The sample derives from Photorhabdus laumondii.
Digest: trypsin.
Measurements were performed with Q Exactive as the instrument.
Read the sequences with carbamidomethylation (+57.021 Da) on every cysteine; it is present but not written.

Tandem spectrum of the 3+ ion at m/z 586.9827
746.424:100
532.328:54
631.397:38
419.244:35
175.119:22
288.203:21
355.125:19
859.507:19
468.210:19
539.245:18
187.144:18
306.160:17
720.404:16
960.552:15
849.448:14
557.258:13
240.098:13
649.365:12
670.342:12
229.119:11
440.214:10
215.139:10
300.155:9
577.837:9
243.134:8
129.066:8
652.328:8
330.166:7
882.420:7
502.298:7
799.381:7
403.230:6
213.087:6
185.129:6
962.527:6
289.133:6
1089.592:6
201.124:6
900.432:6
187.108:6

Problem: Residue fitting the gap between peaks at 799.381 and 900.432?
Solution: Spacing 101.051 -> threonine (T), residue mass 101.048.

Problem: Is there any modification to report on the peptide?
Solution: No, there is none to report.

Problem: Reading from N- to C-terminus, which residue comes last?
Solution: The residue is arginine (R).

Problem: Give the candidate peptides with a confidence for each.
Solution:
* EQDLALETLDVILMR - 0.99

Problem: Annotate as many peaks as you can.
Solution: 175.119 -> y1, 185.129 -> LA internal, 187.144 -> TL-28 internal, 201.124 -> DL-28 internal, 215.139 -> TL internal, 229.119 -> DL internal, 240.098 -> b2-18, 243.134 -> LE internal, 289.133 -> y2-17, 300.155 -> DLA internal, 306.160 -> y2, 330.166 -> TLD internal, 355.125 -> b3-18, 419.244 -> y3, 468.210 -> b4-18, 532.328 -> y4, 539.245 -> b5-18, 557.258 -> b5, 631.397 -> y5, 652.328 -> b6-18, 670.342 -> b6, 746.424 -> y6, 799.381 -> b7, 859.507 -> y7, 882.420 -> b8-18, 900.432 -> b8, 960.552 -> y8, 1089.592 -> y9
Likely interfering peptide: AATILAEQLEAFVDLR (3+, m/z 587.32): 288.203 -> y2, 403.230 -> y3, 502.298 -> y4, 649.365 -> y5, 720.404 -> y6, 849.448 -> y7, 962.527 -> y8